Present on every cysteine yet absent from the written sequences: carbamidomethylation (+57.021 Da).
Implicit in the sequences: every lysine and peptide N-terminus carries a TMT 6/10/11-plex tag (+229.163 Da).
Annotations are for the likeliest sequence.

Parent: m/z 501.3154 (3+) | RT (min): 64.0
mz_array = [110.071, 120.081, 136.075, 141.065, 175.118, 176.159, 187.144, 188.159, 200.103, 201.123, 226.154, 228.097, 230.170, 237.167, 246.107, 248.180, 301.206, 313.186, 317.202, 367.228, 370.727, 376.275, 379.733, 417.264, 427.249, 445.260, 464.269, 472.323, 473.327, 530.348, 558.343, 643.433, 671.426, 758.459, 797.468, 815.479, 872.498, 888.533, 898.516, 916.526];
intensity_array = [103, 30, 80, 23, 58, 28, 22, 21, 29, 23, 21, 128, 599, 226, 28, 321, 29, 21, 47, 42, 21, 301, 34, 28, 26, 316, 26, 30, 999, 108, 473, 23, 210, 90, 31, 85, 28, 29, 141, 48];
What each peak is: 201.123 int LS | 228.097 int SGT-H2O | 230.170 intact tag | 237.167 y2²⁺ | 246.107 int SGT | 317.202 b1 | 376.275 y1 | 417.264 a2 | 427.249 b2-H2O | 445.260 b2 | 473.327 y2 | 530.348 a3 | 558.343 b3 | 643.433 a4 | 671.426 b4 | 758.459 b5 | 797.468 b6-H2O | 815.479 b6 | 888.533 a7 | 898.516 b7-H2O | 916.526 b7
Interpretation: SQLLSGTLPK (98%)
Modified residues: only the fixed ones | Bond coverage: 9 of 9 | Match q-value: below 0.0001 | Observed mass: 1500.924 Da

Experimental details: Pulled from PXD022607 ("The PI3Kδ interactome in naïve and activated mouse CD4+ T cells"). The sample was obtained from Mus musculus. Conditions of this sample: material: CD4+ T cell blasts; extract: streptavidin affinity purification; mixed: p110δ-AviTag vs control pull-down, unstimulated vs TCR-stimulated. Peptides were produced with trypsin as the protease. Acquired on Q Exactive Plus with HCD.